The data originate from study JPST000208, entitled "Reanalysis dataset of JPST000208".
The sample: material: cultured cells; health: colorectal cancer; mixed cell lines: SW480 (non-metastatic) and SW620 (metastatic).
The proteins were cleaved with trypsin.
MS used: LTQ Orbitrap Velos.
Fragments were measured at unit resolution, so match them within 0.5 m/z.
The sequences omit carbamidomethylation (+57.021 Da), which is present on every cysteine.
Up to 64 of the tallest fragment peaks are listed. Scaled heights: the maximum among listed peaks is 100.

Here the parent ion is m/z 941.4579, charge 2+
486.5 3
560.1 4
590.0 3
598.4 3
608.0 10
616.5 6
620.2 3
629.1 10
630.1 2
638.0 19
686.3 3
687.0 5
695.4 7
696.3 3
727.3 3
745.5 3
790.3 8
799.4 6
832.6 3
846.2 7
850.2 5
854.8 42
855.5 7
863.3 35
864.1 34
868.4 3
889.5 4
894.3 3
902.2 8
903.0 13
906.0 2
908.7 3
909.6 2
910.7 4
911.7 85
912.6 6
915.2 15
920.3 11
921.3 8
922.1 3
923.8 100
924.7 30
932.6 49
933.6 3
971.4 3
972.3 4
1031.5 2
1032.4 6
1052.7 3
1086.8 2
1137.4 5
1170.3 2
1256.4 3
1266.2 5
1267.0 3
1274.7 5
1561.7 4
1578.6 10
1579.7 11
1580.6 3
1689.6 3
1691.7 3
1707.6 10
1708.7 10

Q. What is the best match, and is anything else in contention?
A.
1) SYNKDLESAEERRER, confident, 99%

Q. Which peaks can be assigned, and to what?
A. 590.0 b5-H2O | 608.0 b5 | 629.1 y10-H2O(2+) or y10-NH3(2+) | 638.0 y10(2+) | 695.4 y11(2+) | 727.3 y5-H2O | 850.2 b7 | 854.8 b14(2+) | 920.3 b8-NH3 | 921.3 b8-NH3 iso1 | 932.6 parent-H2O(2+) | 1032.4 y8 | 1137.4 b10 | 1256.4 y10-H2O | 1274.7 y10 | 1561.7 b13-NH3 | 1578.6 b13 | 1579.7 b13 iso1 | 1689.6 b14-H2O | 1707.6 b14 | 1708.7 b14 iso1

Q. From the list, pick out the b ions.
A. b5, b7, b10, b13 and b14.

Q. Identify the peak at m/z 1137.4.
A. Ion: b10. m/z: 1137.4. Corresponds to the first 10 residues (SYNKDLESAE), charge 1+.

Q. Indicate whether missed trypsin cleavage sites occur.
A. No cut occurred after K4, R12 and R13, so the count is 3.

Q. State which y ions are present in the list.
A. y8, y10 and y11.